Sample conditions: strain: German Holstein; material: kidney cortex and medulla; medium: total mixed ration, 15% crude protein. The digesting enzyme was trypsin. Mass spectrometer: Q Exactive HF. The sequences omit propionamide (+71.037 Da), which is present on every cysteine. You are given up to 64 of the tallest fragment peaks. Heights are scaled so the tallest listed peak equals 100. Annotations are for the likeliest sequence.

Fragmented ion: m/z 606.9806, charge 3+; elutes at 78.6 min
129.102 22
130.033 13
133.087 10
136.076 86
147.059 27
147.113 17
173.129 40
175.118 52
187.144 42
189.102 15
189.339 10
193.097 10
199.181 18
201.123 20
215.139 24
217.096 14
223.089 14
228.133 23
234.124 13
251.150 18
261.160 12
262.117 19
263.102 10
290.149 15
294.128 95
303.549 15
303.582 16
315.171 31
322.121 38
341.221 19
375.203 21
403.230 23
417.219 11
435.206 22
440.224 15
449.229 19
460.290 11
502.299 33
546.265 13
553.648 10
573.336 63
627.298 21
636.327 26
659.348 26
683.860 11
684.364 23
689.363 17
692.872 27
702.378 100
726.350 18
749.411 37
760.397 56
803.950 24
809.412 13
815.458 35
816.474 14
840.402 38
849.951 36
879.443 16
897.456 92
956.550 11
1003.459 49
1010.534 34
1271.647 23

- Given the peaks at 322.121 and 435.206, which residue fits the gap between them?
  A difference of 113.085 is observed; it matches leucine or isoleucine (L/I), residue mass 113.084.

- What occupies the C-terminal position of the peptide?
  Arginine, written R.

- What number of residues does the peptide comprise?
  Number of residues: 14.

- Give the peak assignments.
  175.118 y1
417.219 y3
546.265 y4
659.348 y5
760.397 y6
897.456 y7
449.229 y7^2
1010.534 y8
1271.647 y10
636.327 y10^2
692.872 y11^2
749.411 y12^2
322.121 b2
435.206 b3
809.412 b6
879.443 y7-18
440.224 y7-18^2
683.860 y11-18^2
684.364 y11-17^2
147.059 a1
294.128 a2
341.221 internal-LIN
375.203 internal-INF

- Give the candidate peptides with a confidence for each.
    CFLINFIHTLENQR	very high

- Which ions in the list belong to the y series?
  y1, y3, y4, y5, y6, y7, y8, y10, y11 and y12.

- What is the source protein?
  Plexin-B2 (PLXNB2, G3X755), residues 1427 to 1440.

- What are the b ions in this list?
  b2, b3 and b6.

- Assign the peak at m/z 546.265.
  m/z 546.265 = y4; the last 4 residues (ENQR), charge 1+.